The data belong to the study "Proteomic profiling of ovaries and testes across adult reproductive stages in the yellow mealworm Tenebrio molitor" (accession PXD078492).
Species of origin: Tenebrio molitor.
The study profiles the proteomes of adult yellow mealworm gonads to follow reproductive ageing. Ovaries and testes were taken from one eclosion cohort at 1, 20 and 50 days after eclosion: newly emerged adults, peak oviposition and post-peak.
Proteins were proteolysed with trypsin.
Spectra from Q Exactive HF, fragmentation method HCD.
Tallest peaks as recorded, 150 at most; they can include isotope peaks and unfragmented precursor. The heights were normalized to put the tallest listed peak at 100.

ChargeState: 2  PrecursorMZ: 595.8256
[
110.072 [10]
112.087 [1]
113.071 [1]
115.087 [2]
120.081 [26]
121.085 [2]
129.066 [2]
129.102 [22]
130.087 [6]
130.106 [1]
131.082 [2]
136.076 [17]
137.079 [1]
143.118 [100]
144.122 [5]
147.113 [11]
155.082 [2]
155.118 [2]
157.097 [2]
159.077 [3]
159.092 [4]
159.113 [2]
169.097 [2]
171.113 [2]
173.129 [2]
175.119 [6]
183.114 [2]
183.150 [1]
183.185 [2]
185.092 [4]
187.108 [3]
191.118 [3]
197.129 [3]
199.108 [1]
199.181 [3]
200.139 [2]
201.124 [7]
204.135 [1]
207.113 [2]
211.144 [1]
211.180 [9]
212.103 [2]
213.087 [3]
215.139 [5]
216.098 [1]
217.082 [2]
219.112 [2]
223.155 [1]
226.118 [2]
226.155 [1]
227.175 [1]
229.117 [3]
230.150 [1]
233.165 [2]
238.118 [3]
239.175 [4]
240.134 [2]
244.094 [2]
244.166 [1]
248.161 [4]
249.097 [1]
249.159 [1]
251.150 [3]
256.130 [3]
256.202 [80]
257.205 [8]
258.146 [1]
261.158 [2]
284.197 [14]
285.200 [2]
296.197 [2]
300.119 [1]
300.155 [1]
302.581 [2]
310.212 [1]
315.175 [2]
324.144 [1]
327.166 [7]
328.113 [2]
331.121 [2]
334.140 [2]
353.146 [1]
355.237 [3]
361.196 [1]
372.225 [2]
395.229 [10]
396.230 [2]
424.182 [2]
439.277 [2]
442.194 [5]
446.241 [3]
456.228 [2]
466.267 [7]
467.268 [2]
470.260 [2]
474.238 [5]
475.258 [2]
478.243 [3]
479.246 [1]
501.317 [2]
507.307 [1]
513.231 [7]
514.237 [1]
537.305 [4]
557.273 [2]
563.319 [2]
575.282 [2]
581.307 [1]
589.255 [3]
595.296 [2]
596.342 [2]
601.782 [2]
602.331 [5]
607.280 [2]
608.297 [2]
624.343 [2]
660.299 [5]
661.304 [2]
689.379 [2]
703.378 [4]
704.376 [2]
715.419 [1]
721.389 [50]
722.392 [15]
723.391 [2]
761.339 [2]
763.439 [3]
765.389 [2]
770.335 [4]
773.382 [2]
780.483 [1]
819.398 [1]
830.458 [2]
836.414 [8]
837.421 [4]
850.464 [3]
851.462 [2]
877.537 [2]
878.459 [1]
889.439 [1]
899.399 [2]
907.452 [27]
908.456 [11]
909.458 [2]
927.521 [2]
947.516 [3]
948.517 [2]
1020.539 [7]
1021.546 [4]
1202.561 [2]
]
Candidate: [Carbamidomethyl]-LLADPSAAFTK [probable]
Modified residues: carbamidomethylation on the N-terminus; Chemical formula: C54H87N13O17; Theoretical neutral mass: 1189.6343 Da; Precursor mass error: +2.0 ppm; Source protein: Peroxiredoxin-5 (GEV33_002862, A0A8J6HSB9); Measured neutral mass: 1189.637 Da; Order not shown by the fragments: none
Fragment assignments:
147.113,y1
248.161,y2
395.229,y3
466.267,y4
537.305,y5
624.343,y6
721.389,y7
361.196,y7^2
836.414,y8
907.452,y9
1020.539,y10
171.113,b1
284.197,b2
355.237,b3
470.260,b4
129.102,y1-H2O
130.087,y1-NH3
230.150,y2-H2O
703.378,y7-H2O
819.398,y8-NH3
889.439,y9-H2O
143.118,a1
256.202,a2
131.082,int. SA-CO
157.097,int. PS-CO
159.077,int. SA
185.092,int. PS
191.118,int. AF-CO
213.087,int. DP
219.112,int. AF
238.118,int. PSA-H2O
256.130,int. PSA
300.119,int. DPS
300.155,int. LAD
327.166,int. PSAA
474.238,int. PSAAF
575.282,int. PSAAFT
120.081,imm(F)
121.085,imm(F) 13C
130.106,y1-H2O 13C
144.122,a1 13C
257.205,a2 13C
285.200,b2 13C
396.230,y3 13C
467.268,y4 13C
704.376,y7-H2O 13C
722.392,y7 13C
723.391,y7 13C2
837.421,y8 13C
908.456,y9 13C
909.458,y9 13C2
1021.546,y10 13C